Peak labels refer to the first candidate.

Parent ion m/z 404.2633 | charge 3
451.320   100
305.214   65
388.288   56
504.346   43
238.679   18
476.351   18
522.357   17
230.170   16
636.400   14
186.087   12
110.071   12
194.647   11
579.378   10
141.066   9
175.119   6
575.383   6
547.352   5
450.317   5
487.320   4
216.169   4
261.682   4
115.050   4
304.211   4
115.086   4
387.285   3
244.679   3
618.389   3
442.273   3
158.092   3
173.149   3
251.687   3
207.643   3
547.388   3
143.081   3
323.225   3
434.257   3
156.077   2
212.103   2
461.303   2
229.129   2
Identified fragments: internal-GG at 115.050 | internal-AA-CO at 115.086 | internal-AA at 143.081 | internal-AGG at 186.087 | y2++ at 261.682 | intact tag at 305.214 | y1 at 451.320 | a2 at 476.351 | b2-NH3 at 487.320 | b2 at 504.346 | y2 at 522.357 | a3 at 547.388 | b3 at 575.383 | y3 at 579.378 | y4-H2O at 618.389 | y4 at 636.400
Sequences that fit:
1. K(tmtpro)AAGGAK(tmtpro) (65%)
2. (tmtpro)-KAAGGAK(tmtpro) (15%)
3. something unlisted (20%)
The doubt is over which residue is modified.
Neutral mass: 1209.768 Da

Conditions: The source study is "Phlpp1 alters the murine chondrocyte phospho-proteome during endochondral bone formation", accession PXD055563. Sample organism: Mus musculus. Conditions of this sample: material: chondrocytes; extract: total protein (unenriched); fraction: 07. Protein cleavage by trypsin. Mass spectrometer used: Orbitrap Fusion Lumos.